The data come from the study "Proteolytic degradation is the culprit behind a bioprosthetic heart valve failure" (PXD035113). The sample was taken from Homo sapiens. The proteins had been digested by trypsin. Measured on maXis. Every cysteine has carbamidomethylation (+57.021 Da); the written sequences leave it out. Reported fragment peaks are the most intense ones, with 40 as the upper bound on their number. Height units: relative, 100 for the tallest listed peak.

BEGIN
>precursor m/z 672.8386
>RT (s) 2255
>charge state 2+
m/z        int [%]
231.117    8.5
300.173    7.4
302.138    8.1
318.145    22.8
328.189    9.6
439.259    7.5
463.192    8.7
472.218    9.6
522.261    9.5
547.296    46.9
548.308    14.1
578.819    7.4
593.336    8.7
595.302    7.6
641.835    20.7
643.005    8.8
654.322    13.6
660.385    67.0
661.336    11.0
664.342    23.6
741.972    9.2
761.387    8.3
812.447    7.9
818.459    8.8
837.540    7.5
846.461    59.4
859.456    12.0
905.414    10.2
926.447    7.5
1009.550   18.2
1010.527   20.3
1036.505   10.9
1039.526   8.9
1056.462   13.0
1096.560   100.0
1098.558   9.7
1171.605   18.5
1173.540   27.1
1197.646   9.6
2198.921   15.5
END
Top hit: FTSYWISWVR (prob. 0.90)
Elemental formula: C67H89N15O15 | Calculated monoisotopic mass: 1343.6663 Da | Precursor mass error: -2.7 ppm | Matched intensity: 44% | Cleavages seen: 4 of 9 | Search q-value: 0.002 | Protein: Immunoglobulin heavy variable 5-10-1 (IGHV5-10-1, A0A0J9YXX1) | Location: 48-57 | Order taken from the database: F1-T2, S3-Y4, S7-R10
Labelled peaks: 231.117 b2-H2O; 300.173 int. WI; 318.145 b3-H2O; 547.296 y4; 660.385 y5; 846.461 y6; 1096.560 y8